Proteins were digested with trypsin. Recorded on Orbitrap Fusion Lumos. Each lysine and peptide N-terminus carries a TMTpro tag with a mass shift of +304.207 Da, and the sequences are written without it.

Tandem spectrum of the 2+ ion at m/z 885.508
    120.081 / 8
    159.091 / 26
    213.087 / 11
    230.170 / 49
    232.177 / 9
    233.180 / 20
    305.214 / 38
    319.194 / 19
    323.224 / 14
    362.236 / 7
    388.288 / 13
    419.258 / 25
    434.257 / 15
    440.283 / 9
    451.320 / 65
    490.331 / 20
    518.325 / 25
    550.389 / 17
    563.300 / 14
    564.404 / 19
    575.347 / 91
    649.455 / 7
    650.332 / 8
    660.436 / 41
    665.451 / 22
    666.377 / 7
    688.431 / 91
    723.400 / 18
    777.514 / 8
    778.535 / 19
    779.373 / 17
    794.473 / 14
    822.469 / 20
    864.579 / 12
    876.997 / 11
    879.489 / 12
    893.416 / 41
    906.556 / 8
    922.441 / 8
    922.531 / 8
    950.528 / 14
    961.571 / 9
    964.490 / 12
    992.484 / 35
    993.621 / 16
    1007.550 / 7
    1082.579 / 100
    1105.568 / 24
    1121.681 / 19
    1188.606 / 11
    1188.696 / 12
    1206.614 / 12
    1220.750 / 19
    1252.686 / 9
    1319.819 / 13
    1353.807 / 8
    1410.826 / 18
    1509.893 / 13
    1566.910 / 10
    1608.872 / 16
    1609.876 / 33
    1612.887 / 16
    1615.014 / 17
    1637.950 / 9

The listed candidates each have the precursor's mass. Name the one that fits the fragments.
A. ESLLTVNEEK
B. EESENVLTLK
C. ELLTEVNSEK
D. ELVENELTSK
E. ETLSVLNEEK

Answer: B
Matched b and y ions stand at 3 for A, 12 for B, 3 for C, 2 for D and 2 for E.

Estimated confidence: confident
Annotation:
m/z 451.320: y_1
m/z 564.404: y_2
m/z 665.451: y_3
m/z 778.535: y_4
m/z 434.257: b_1
m/z 563.300: b_2
m/z 650.332: b_3
m/z 779.373: b_4
m/z 893.416: b_5
m/z 992.484: b_6
m/z 1105.568: b_7
m/z 1206.614: b_8
m/z 1188.606: b_8-H2O
m/z 964.490: a_6
m/z 876.997: precursor-NH3++
m/z 305.214: tag ion